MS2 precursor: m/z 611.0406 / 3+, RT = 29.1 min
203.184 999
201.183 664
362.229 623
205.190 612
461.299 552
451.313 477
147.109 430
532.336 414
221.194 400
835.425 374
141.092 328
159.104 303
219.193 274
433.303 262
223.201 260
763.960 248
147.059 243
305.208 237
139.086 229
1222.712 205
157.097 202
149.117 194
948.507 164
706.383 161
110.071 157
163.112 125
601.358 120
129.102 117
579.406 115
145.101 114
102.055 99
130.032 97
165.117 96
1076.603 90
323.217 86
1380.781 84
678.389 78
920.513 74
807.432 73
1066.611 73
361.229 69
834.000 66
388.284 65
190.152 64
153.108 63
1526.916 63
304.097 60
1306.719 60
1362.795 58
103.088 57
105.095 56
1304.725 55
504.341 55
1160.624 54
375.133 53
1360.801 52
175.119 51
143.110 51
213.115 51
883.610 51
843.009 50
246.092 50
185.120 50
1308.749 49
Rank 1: (itraq8)-GVAC(pam)EIK(itraq8)K(itraq8) [good, 90%]
Mods: an iTRAQ 8-plex tag on the N-terminus, propionamide on C4, an iTRAQ 8-plex tag on K7 and an iTRAQ 8-plex tag on K8
Molecular formula: C60[13C]21H143N20[15N]3O21S
Calculated monoisotopic mass: 1830.1165 Da
Peak annotations: 362.229 (b1), 461.299 (b2), 451.313 (y1), 532.336 (b3), 835.425 (b5), 433.303 (a2), 305.208 (intact tag), 948.507 (b6), 706.383 (b4), 102.055 (imm E), 1380.781 (b7), 678.389 (a4), 920.513 (a6), 807.432 (a5), 1362.795 (b7-H2O), 504.341 (a3), 375.133 (int(AC(pam)E)), 883.610 (y2)

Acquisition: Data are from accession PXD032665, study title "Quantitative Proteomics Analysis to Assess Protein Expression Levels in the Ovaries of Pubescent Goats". The sample analysed here came from Capra hircus. The sample was digested using trypsin. The peptides were measured on Q Exactive HF.